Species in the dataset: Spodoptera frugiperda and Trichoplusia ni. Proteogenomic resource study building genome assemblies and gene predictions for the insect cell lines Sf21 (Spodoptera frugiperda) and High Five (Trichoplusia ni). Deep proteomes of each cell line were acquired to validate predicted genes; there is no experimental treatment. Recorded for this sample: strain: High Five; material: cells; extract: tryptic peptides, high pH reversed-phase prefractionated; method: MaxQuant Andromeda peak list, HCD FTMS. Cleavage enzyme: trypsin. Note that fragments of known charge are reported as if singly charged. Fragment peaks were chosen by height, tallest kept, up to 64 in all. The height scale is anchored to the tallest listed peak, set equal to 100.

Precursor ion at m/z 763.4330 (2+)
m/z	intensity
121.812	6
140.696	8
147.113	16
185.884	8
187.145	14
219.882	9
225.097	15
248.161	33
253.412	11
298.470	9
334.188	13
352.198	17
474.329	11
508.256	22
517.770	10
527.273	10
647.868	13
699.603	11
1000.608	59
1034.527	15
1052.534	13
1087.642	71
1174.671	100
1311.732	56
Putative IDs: {"ITHSSPNTITILTK": 0.99}
PTMs: none; Matched intensity: 85%; Bonds covered: 7 of 13; Precursor neutral mass: 1524.851 Da; Order taken from the database: I1-T2, P6-T10
Fragment matches: [(147.113, "y1"), (248.161, "y2"), (474.329, "y4"), (1000.608, "y9"), (1087.642, "y10"), (1174.671, "y11"), (1311.732, "y12"), (352.198, "b3"), (1052.534, "b10"), (334.188, "b3-H2O"), (508.256, "b5-H2O"), (1034.527, "b10-H2O"), (517.770, "b10-H2O^2"), (187.145, "a2"), (225.097, "int. HS")]